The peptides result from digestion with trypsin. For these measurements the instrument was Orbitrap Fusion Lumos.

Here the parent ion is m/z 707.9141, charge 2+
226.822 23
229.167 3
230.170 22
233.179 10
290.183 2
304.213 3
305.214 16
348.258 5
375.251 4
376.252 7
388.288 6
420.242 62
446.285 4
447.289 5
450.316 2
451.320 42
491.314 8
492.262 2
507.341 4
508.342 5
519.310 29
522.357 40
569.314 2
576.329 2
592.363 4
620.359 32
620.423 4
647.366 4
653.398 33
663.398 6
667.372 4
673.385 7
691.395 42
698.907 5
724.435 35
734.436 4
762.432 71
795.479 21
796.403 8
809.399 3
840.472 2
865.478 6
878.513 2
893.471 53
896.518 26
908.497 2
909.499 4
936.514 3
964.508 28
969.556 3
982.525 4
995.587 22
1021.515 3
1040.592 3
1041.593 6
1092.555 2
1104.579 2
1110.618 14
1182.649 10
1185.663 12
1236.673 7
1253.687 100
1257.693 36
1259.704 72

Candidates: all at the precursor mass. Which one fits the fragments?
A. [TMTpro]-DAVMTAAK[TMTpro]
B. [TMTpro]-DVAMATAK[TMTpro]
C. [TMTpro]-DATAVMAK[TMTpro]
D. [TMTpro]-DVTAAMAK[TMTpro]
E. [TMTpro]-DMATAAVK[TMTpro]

D: [TMTpro]-DVTAAMAK[TMTpro].

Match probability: 99%
Peak annotations: 451.320 y(1) | 522.357 y(2) | 653.398 y(3) | 724.435 y(4) | 795.479 y(5) | 896.518 y(6) | 995.587 y(7) | 420.242 b(1) | 519.310 b(2) | 620.359 b(3) | 691.395 b(4) | 762.432 b(5) | 893.471 b(6) | 964.508 b(7) | 878.513 y(6)-H2O | 673.385 b(4)-H2O | 491.314 a(2) | 592.363 a(3) | 663.398 a(4) | 734.436 a(5) | 865.478 a(6) | 936.514 a(7) | 698.907 precursor-H2O²⁺ | 305.214 intact tag